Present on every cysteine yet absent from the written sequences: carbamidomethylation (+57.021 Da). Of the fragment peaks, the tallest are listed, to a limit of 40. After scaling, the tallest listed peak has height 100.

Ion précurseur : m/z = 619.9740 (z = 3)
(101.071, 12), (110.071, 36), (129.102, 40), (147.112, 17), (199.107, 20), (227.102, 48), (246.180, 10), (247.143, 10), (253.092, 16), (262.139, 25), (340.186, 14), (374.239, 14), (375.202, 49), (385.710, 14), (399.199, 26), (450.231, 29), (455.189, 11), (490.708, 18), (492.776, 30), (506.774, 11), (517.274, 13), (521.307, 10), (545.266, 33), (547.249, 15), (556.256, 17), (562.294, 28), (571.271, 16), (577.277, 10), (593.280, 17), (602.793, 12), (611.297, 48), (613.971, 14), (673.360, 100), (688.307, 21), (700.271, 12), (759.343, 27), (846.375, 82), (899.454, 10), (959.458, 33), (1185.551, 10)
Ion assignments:
ion	m/z
y1 +K	147.11
y2 +D	262.14
y3 +H	399.20
y6 +MSA	688.31
y7 +A	759.34
y8 +S	846.38
y9 +I	959.46
y11 +PE	1185.55
y11^2	593.28
b5	545.27
b6 +K	673.36
b7^2 +P	385.71
b8 +E	899.45
b8^2	450.23
b9^2 +I	506.77
y1-H2O	129.10
a5	517.27
prec-H2O^3	613.97
internal PE-CO	199.11
internal PE	227.10
internal HD	253.09
internal PEI	340.19
imm H	110.07
Sequence: TRESAKPEISAMSAHDK
Assignment confidence: very strong, 99%
Runners-up: -
Modified residues: none
Formula: C76H128N24O28S
Calculated monoisotopic mass: 1856.9051 Da
Error: -2.6 ppm
Explained intensity: 67%
Cleavages seen: 10 of 16
Taxon: Homo sapiens
Measured neutral mass: 1856.900 Da

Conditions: The material is from Homo sapiens. Conditions of this sample: strain: HEK293; material: cells; extract: total proteome; method: SILAC labelling; fraction: 01. Proteins were subjected to digestion with trypsin. Fragmentation used: HCD.